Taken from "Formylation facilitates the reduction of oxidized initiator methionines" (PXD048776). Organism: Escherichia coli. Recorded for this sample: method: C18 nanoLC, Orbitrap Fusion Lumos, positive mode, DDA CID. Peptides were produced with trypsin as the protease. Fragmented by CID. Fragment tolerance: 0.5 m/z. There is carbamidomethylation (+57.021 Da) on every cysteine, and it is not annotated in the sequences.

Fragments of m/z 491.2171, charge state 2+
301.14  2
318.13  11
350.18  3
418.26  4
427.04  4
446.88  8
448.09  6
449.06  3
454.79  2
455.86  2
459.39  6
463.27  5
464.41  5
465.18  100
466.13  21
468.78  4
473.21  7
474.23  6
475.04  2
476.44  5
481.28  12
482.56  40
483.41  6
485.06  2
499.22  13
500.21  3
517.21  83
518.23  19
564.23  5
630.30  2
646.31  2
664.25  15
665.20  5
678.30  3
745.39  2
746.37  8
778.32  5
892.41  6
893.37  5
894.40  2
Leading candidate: SSEGGVFNNA (99%)
Molecular formula: C40H60N12O17
Error: -0.3 ppm
Intensity explained: 76%
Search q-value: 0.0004
Protein match: Superoxide dismutase [Fe] (sodB, P0AGD5)
Position in protein: 59-68
Peptide ends: one end was not made by the enzyme
Stretches of unproven order: S1-E3
Matched peaks:
y3-17 301.14
y3 318.13
b5 418.26
y4 465.18
y4 13C 466.13
precursor-18^2 482.56
b6-18 499.22
b6-18 13C 500.21
b6 517.21
b6 13C 518.23
y5 564.23
b7-18 646.31
b7 664.25
b7 13C 665.20
y7 678.30
b8 778.32
b9 892.41